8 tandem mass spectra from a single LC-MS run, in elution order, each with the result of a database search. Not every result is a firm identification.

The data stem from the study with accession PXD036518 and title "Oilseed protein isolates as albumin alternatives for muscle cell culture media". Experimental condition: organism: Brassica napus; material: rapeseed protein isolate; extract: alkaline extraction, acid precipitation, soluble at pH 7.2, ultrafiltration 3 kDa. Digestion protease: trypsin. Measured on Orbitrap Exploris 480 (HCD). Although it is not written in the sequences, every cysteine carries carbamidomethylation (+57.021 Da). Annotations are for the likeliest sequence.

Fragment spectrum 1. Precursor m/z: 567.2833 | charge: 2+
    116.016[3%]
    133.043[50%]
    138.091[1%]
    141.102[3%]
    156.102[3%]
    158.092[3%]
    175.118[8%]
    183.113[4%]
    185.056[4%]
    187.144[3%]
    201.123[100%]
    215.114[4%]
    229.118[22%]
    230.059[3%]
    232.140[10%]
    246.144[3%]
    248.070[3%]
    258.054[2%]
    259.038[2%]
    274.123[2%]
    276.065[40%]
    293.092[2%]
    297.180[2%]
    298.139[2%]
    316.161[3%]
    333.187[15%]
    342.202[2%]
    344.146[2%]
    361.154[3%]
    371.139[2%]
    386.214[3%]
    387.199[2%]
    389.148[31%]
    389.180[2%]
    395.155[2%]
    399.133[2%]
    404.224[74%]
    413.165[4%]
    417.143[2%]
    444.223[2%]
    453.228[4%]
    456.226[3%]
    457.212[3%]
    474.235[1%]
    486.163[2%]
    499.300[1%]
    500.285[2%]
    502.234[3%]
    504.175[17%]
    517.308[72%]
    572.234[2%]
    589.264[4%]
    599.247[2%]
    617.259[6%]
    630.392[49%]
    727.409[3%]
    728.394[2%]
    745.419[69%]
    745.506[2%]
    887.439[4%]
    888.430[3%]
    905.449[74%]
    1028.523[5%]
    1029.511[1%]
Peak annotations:
133.043,immonium C(cam)
158.092,y1-NH3+
175.118,y1+
201.123,a2+
215.114,y2-NH3+
229.118,b2+
232.140,y2+
248.070,internal CD-CO
274.123,internal LC
276.065,internal CD
316.161,y3-NH3+
333.187,y3+
342.202,internal DLI
361.154,a3+
371.139,b3-H2O+
386.214,y4-H2O+
387.199,y4-NH3+
389.148,b3+
404.224,y4+
444.223,y8-H2O++
453.228,y8++
486.163,b4-H2O+
499.300,y5-H2O+
500.285,y5-NH3+
502.234,internal LCDL
504.175,b4+
517.308,y5+
589.264,a5+
599.247,b5-H2O+
617.259,b5+
630.392,y6+
727.409,y7-H2O+
728.394,y7-NH3+
745.419,y7+
887.439,y8-H2O+
888.430,y8-NH3+
905.449,y8+
Match: DLCDLIATGR
Certainty: 99%
Modifications: only the fixed ones; Share of listed intensity explained: 91%; Neutral mass: 1132.552 Da

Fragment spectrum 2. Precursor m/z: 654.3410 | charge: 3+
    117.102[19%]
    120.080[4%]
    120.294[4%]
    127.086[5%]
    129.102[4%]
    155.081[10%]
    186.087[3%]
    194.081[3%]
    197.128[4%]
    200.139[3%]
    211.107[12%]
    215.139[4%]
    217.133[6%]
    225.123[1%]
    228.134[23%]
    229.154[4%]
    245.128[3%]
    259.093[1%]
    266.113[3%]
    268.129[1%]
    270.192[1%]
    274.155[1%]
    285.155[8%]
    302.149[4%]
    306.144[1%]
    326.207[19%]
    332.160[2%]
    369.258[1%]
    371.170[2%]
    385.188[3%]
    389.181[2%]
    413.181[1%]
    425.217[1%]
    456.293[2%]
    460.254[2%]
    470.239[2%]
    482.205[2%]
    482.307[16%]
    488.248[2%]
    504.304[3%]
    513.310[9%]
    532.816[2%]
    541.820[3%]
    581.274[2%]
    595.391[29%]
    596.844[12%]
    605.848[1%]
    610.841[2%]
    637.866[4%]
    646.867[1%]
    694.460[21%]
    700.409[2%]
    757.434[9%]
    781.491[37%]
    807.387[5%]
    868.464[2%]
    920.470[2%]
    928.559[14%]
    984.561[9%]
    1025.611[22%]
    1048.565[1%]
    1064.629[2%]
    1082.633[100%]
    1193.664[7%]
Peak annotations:
120.080,immonium F
129.102,y1-H2O+
215.139,a2+
225.123,b2-H2O+
807.387,y7+
920.470,y8+
1048.565,y9+
Match: ELEEELGIKLPTDAFEK
Certainty: 60%
Neutral mass: 1960.001 Da

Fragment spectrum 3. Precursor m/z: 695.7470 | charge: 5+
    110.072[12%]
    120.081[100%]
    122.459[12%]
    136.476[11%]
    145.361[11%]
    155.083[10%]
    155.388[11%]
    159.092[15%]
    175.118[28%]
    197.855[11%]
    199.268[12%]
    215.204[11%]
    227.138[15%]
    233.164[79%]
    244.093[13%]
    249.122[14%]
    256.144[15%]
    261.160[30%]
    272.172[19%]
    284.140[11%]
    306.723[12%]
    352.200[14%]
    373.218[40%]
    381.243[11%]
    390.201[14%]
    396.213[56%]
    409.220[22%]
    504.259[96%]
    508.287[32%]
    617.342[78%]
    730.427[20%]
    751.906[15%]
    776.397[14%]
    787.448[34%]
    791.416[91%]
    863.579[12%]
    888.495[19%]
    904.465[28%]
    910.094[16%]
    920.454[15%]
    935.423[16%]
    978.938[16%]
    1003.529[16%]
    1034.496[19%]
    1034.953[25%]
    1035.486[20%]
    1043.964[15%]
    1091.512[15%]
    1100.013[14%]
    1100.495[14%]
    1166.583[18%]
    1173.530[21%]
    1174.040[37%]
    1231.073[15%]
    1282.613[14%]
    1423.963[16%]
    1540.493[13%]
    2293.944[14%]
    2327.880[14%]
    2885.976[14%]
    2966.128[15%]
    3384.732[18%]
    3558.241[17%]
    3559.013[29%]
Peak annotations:
110.072,immonium H
120.081,immonium F
159.092,immonium W
175.118,y1+
233.164,a2+
261.160,b2+
272.172,y2+
373.218,y3+
390.201,b3+
504.259,y4+
617.342,y5+
730.427,y6+
787.448,y7+
888.495,y8+
1100.013,b18-H2O++
1100.495,b18-NH3++
1173.530,b19++
1174.040,b19++ 13C
Match: LFESLSSEEQKLWHSHDYEIQTGLLMTPR
Certainty: 90%
Modifications: none; Share of listed intensity explained: 45%; Neutral mass: 3473.699 Da

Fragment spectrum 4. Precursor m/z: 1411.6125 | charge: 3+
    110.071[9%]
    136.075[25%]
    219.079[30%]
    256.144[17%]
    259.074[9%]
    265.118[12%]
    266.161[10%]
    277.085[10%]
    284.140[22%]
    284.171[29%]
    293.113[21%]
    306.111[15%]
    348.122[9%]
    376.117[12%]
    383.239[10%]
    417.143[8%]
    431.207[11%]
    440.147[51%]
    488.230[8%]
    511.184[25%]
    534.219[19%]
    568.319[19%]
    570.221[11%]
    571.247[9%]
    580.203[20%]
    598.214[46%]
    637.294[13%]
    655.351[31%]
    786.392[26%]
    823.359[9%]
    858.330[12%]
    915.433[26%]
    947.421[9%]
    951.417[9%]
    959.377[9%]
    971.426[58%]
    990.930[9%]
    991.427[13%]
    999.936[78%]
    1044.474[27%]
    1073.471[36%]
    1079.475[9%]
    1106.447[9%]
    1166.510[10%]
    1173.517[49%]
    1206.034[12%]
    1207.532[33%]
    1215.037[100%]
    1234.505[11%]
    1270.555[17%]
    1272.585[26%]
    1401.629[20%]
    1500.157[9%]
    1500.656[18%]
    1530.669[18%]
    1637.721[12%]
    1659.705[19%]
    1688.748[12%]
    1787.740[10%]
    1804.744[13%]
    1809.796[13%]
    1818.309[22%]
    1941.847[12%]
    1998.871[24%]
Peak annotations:
110.071,immonium H
136.075,immonium Y
219.079,internal M[Oxidation]A
256.144,internal PW-CO
259.074,internal EM[Oxidation]-H2O
265.118,a2+
266.161,y2-H2O+
277.085,internal EM[Oxidation]
284.140,internal PW
284.171,y2+
293.113,b2+
306.111,internal M[Oxidation]AS
348.122,internal EM[Oxidation]A
383.239,y3+
431.207,internal PWF
440.147,b3+
488.230,internal PWFG
511.184,b4+
534.219,b5-CH4SO+
568.319,y5+
570.221,a5+
580.203,b5-H2O+
598.214,b5+
637.294,internal PYTFQ
655.351,y6+
786.392,y7+
858.330,b7+
915.433,y8+
959.377,b8+
971.426,y17++
990.930,y18-H2O++
991.427,y18-NH3++
999.936,y18++
1044.474,y9+
1073.471,y19++
1106.447,b9+
1166.510,y20++
1173.517,y10+
1206.034,y21-H2O++
1215.037,y21++
1234.505,b10+
1270.555,y22-NH3++
1272.585,y11+
1401.629,y12+
1500.157,y26++
1500.656,y26++ 13C
1530.669,y13+
1637.721,y28++
1659.705,y14+
1804.744,b15+
1809.796,y31-NH3++
1818.309,y31++
1941.847,y17+
1998.871,y18+
Match: YEM[Oxidation]ASPYTFQGEQQQPWFGPGQEEEVEEEMSGQVHK
Certainty: 99%
Modifications: oxidation on M3; Share of listed intensity explained: 91%; Neutral mass: 4231.816 Da

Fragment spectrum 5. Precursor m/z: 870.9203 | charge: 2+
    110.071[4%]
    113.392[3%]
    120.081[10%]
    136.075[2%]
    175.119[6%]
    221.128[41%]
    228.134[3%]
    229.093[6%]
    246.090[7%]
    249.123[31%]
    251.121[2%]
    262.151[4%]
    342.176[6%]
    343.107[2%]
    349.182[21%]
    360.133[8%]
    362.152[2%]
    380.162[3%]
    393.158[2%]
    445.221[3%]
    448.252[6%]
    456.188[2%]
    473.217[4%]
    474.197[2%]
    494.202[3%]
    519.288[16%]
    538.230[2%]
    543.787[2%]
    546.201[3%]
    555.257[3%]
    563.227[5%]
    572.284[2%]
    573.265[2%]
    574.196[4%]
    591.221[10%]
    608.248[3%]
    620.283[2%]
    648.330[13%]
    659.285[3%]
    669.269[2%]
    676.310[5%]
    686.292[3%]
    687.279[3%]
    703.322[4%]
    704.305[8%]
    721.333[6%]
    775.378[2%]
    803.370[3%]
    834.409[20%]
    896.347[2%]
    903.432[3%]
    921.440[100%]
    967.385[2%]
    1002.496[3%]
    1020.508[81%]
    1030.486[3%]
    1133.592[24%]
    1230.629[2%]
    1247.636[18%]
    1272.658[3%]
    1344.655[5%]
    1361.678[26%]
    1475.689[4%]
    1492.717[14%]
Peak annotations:
120.081,immonium F
175.119,y1+
221.128,a2+
228.134,internal NL
229.093,internal NN
246.090,internal MN
249.123,b2+
262.151,y2+
342.176,internal NNL
349.182,y3+
360.133,internal MNN
362.152,b3-H2O+
380.162,b3+
393.158,internal FMN
448.252,y4+
473.217,internal MNNL
474.197,internal SWEA
494.202,b4+
519.288,y5+
591.221,b5-NH3+
608.248,b5+
648.330,y6+
703.322,b6-H2O+
704.305,b6-NH3+
721.333,b6+
803.370,b7-NH3+
834.409,y7+
903.432,y8-H2O+
921.440,y8+
1002.496,y9-H2O+
1020.508,y9+
1133.592,y10+
1247.636,y11+
1344.655,y12-NH3+
1361.678,y12+
1475.689,y13-NH3+
1492.717,y13+
Match: TFMNNLVSWEAVSSR
Certainty: 99%
Modifications: none; Share of listed intensity explained: 88%; Neutral mass: 1739.826 Da

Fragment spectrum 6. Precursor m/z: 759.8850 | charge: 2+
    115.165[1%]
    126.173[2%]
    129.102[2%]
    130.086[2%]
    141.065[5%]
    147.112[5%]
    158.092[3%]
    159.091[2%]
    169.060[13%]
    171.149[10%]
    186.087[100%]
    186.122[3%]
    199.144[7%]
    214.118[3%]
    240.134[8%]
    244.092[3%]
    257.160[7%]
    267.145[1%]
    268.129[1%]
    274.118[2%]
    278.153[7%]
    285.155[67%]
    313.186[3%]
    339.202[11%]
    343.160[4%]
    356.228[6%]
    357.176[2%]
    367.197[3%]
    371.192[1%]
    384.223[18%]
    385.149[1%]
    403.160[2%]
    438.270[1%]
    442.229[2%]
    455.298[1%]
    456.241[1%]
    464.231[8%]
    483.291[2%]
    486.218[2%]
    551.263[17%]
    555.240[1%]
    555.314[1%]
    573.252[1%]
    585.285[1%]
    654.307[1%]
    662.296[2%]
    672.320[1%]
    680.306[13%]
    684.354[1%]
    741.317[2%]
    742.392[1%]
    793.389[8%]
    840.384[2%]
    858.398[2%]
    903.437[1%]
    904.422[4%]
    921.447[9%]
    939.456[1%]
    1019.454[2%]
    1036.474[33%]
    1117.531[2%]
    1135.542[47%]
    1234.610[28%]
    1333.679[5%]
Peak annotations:
129.102,y1-H2O+
130.086,y1-NH3+
147.112,y1+
158.092,a2+
159.091,immonium W
169.060,b2-NH3+
171.149,internal VV-CO
186.087,b2+
186.122,internal NV-CO
199.144,internal VV
214.118,internal NV
244.092,internal DQ
257.160,a3+
267.145,b3-H2O+
268.129,b3-NH3+
274.118,internal SW
278.153,y2+
285.155,b3+
313.186,internal NVV
343.160,internal VDQ
356.228,a4+
357.176,internal DQI
367.197,b4-NH3+
371.192,internal QIE
384.223,b4+
385.149,internal ESW-H2O
403.160,internal ESW
442.229,internal VVDQ
455.298,a5+
456.241,internal VDQI
464.231,y3+
483.291,b5+
486.218,internal DQIE
551.263,y4+
662.296,y5-H2O+
680.306,y5+
793.389,y6+
903.437,y7-H2O+
904.422,y7-NH3+
921.447,y7+
1019.454,y8-NH3+
1036.474,y8+
1117.531,y9-H2O+
1135.542,y9+
1234.610,y10+
1333.679,y11+
Match: ANVVVDQIESWMK
Certainty: 99%
Modifications: none; Share of listed intensity explained: 91%; Neutral mass: 1517.755 Da

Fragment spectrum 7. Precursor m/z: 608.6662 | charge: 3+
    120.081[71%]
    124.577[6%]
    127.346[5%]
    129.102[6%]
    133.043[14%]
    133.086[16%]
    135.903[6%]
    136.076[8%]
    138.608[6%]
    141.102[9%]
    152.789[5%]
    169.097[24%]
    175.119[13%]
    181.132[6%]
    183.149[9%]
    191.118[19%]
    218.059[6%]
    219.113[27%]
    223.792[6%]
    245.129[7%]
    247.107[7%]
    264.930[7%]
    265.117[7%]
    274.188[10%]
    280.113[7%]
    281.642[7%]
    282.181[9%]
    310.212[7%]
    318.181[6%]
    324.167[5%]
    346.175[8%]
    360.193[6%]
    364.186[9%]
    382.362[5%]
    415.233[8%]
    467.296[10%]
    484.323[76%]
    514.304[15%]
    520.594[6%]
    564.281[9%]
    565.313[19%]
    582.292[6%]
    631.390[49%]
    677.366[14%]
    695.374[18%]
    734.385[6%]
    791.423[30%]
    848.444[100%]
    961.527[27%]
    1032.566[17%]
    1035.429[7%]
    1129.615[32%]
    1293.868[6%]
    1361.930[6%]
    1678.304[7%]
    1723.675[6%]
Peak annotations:
120.081,immonium F
133.043,immonium C(cam)
136.076,immonium Y
141.102,internal PA-CO
169.097,internal PA
175.119,y1+
191.118,a2+
218.059,internal GC
219.113,b2+
245.129,internal FP
247.107,internal YT-H2O
265.117,internal YT
274.188,y2+
282.181,internal LPA
310.212,internal PIV
318.181,b3+
346.175,internal VYT-H2O
364.186,internal VYT
467.296,y4-NH3+
484.323,y4+
564.281,b5-H2O+
565.313,y10++
582.292,b5+
631.390,y5+
677.366,b6-H2O+
695.374,b6+
791.423,y6+
848.444,y7+
961.527,y8+
1032.566,y9+
1129.615,y10+
Match: FAVYTLPALGCFPIVR
Certainty: 99%
Modifications: only the fixed ones; Share of listed intensity explained: 79%; Protein match: BnaC06g06810D protein (BnaC06g06810D, A0A078HIJ4); Neutral mass: 1822.977 Da

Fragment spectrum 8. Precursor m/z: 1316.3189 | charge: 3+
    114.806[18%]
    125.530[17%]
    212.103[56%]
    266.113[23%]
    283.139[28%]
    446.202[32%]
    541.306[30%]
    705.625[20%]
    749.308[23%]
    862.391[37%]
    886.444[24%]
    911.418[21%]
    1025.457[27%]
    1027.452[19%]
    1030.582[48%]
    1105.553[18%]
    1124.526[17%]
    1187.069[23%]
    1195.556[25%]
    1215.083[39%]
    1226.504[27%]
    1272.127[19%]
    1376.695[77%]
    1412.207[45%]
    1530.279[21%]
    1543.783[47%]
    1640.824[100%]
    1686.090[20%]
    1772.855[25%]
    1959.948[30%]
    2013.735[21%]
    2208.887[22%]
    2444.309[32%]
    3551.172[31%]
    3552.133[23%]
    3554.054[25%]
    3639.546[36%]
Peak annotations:
212.103,b2+
266.113,b3-NH3+
283.139,b3+
446.202,b4+
541.306,y5+
749.308,b7+
862.391,b8+
886.444,y16++
1025.457,b9+
1124.526,b10+
1195.556,b11+
1215.083,y23++
1376.695,y26++
1412.207,y27++
1543.783,y14+
1640.824,y15+
1959.948,y18+
Match: NPAYSDTLYVAPLIGPDTVSTMPDQALEAFIDHGTVK
Certainty: 90%
Modifications: none; Share of listed intensity explained: 58%; Neutral mass: 3945.935 Da